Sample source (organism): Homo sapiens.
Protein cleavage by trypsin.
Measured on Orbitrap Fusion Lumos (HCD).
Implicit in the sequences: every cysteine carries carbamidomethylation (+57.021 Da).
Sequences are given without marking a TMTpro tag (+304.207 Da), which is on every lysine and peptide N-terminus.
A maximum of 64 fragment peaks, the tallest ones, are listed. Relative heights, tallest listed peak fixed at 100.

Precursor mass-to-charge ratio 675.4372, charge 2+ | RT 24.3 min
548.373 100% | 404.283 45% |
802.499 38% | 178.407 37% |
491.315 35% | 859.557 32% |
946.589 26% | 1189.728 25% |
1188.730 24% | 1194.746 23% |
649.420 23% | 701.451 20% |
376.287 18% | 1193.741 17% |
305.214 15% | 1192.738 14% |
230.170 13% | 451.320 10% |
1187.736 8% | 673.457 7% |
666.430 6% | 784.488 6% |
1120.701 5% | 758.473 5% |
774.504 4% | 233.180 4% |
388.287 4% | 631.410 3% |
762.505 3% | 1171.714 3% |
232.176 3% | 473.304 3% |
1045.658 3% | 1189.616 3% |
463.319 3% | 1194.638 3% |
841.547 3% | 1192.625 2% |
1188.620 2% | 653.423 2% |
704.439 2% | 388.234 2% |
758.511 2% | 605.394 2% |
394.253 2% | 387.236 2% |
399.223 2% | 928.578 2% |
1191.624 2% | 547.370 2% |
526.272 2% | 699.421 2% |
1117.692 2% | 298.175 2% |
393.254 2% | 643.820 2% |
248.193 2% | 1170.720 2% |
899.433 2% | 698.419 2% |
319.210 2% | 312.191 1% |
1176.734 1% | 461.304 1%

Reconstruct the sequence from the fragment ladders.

Precursor m/z 675.4372, charge 2+, neutral mass 1348.860 Da.

y ladder from the C-terminus, baseline water + proton = 19.018:
y1 451.320: +432.302 = K(+304.21)
y2 548.373: +97.053 = P
y3 649.420: +101.047 = T
y4 762.505: +113.085 = L/I
y5 859.557: +97.052 = P
y6 946.589: +87.032 = S
Going from the last y ion to the whole peptide (MH+): 403.28 = V with the terminal +304.21

The b series is read from the N-terminus and starts from a proton (1.007):
b1 404.283: +403.276 = V with the terminal +304.21
b2 491.315: +87.032 = S
b4 701.451: +210.136 = a mass that would fit L/I + P
b5 802.499: +101.048 = T
Going from the last b ion to the whole peptide (MH+ minus water): 529.36 = a mass that would fit K(+304.21) + P

The matched sequence, VSPLTPK, has a theoretical mass of 1348.858 Da. The masses do not tell L from I, so that choice is not read from the ladders.

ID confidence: very high
What each peak is: internal SPL = 298.175; whole tag = 305.214; internal PLT = 312.191; a1 = 376.287; internal SPLT = 399.223; b1 = 404.283; y1 = 451.320; a2 = 463.319; b2-H2O = 473.304; b2 = 491.315; y2 = 548.373; y3-H2O = 631.410; y3 = 649.420; precursor-H2O++ = 666.430; a4 = 673.457; b4 = 701.451; y4 = 762.505; a5 = 774.504; b5-H2O = 784.488; b5 = 802.499; y5-H2O = 841.547; y5 = 859.557; y6-H2O = 928.578; y6 = 946.589